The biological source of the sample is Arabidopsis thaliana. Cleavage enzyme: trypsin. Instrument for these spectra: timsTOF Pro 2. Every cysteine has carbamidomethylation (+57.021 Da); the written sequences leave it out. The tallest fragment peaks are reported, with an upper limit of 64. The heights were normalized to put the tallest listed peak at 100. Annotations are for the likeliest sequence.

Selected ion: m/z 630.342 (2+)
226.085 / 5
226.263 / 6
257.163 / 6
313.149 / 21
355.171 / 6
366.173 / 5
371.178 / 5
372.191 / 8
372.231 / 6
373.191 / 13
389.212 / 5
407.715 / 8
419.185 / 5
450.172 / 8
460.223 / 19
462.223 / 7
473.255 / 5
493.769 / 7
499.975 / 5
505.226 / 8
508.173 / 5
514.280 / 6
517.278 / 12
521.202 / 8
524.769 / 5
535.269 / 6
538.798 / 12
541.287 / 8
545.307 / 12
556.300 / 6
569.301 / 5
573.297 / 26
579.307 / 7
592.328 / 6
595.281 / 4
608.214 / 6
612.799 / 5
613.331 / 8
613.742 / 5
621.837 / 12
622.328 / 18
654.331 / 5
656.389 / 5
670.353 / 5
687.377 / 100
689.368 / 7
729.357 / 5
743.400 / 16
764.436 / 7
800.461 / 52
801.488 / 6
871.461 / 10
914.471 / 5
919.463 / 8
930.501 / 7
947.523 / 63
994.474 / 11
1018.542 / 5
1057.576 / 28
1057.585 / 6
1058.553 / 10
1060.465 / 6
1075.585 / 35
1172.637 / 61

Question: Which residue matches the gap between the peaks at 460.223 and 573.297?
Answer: Gap of 113.074 observed, consistent with residue mass 113.084 for leucine or isoleucine (L/I).

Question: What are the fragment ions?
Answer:
- y3 +NQK, 389.212
- y4 +Q, 517.278
- y6 +GL, 687.377
- y7 +L, 800.461
- y8 +F, 947.523
- y9 +Q, 1075.585
- y10 +P, 1172.637
- b3 +SPQ, 313.149
- b4 +F, 460.223
- b5 +L, 573.297
- b7 +GL, 743.400
- b8 +Q, 871.461
- y3-NH3, 372.191
- y5-NH3, 613.331
- y6-NH3, 670.353
- y8-NH3, 930.501
- y9-NH3, 1058.553
- a5, 545.307

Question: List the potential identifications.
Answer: SPQFLGLQNQK, 0.99

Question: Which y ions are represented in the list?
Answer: y3, y4, y6, y7, y8, y9 and y10.